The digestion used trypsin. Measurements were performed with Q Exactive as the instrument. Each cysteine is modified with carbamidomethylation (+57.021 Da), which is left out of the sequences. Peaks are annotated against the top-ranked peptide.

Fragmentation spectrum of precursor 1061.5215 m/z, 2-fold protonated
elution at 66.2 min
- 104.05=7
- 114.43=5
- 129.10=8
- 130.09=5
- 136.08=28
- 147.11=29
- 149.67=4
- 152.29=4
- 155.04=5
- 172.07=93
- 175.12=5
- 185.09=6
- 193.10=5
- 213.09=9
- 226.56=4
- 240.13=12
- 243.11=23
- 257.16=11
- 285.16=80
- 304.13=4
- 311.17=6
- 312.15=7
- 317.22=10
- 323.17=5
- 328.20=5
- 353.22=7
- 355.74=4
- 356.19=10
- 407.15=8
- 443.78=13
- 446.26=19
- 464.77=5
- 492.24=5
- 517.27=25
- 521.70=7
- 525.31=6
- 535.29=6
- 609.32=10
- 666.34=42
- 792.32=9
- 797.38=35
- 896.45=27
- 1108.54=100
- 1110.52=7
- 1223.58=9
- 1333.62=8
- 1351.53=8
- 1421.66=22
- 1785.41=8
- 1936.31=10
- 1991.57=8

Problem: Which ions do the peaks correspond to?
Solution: y1 +K = 147.11, y3 +GI = 317.22, y4 +E = 446.26, y5 +Y = 609.32, y6 +G = 666.34, y7 +M = 797.38, y8 +V = 896.45, y10 +PD = 1108.54, y13 +AQN = 1421.66, b2 +GN = 172.07, b3 +L = 285.16, y1-H2O = 129.10, y1-NH3 = 130.09, y12-NH3 = 1333.62, b2-NH3 = 155.04, a3 = 257.16, internal PD-CO = 185.09, internal PD = 213.09, internal QN = 243.11, internal ATM = 304.13, internal PDV = 312.15, internal GYEG = 407.15, imm M = 104.05, imm Y = 136.08

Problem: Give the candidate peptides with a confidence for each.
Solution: GNLLATMAQNPDVMGYEGIK
Conf.: near certain, 99%